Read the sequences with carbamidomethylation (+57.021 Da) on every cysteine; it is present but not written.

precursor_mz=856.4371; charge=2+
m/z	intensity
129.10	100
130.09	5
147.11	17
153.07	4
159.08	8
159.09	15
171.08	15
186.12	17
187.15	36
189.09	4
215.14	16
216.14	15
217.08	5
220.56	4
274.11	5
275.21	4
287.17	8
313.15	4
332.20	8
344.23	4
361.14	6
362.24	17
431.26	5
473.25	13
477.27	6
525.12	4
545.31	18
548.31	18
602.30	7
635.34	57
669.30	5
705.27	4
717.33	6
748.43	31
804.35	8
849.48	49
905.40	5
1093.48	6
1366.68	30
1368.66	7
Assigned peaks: -
Top candidate: none found
Measured neutral mass: 1710.860 Da

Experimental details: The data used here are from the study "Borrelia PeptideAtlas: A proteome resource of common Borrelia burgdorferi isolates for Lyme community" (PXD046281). The sample material stems from Borreliella burgdorferi. Recorded for this sample: strain: B31; time: stationary phase; method: Q Exactive.